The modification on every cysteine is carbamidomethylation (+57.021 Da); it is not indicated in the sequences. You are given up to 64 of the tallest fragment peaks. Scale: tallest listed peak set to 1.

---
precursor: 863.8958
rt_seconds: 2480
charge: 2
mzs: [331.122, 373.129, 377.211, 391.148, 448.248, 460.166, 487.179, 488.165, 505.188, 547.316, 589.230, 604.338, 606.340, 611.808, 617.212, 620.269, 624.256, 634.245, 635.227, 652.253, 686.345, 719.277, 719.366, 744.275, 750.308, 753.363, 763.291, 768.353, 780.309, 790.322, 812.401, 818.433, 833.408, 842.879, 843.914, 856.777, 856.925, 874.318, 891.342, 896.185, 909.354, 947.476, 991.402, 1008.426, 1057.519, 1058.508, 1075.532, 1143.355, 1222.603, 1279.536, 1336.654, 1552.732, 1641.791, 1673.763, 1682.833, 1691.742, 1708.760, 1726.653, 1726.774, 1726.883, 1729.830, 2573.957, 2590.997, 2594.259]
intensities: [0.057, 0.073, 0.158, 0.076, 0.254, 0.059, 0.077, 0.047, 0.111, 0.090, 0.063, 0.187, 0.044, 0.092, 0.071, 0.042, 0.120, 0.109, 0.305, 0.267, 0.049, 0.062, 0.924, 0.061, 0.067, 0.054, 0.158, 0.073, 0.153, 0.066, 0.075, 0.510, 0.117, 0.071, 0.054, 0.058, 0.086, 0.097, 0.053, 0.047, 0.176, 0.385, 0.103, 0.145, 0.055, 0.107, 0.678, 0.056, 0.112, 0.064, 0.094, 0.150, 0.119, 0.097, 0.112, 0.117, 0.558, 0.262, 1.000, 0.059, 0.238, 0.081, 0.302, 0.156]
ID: SSDTNFQEVDGVATTR, probability 0.99
Modified residues: none
Elemental formula: C70H111N21O30
Calculated mass: 1725.7806 Da
Mass error: -2.0 ppm
Intensity explained: 67%
Precursor neutral mass: 1725.777 Da
Stretches of unproven order: D3-T4, T14-R16
Ion assignments: {"377.211": "y3", "448.248": "y4", "547.316": "y5", "604.338": "y6", "719.366": "y7", "818.433": "y8", "947.476": "y9", "1075.532": "y10", "1222.603": "y11", "611.808": "y11++", "1336.654": "y12", "1552.732": "y14", "391.148": "b4", "505.188": "b5", "652.253": "b6", "780.309": "b7", "909.354": "b8", "1008.426": "b9", "1279.536": "b12", "1057.519": "y10-H2O", "1058.508": "y10-NH3", "768.353": "y14-NH3++", "373.129": "b4-H2O", "487.179": "b5-H2O", "488.165": "b5-NH3", "634.245": "b6-H2O", "635.227": "b6-NH3", "763.291": "b7-NH3", "891.342": "b8-H2O", "991.402": "b9-NH3", "624.256": "a6", "1726.774": "p", "331.122": "int. DTN"}

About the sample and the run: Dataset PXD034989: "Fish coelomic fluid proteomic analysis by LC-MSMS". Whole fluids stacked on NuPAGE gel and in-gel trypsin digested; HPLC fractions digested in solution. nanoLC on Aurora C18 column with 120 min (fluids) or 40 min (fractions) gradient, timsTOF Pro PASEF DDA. The protein sample was treated with trypsin for digestion. Tandem mass spectra were obtained on timsTOF Pro.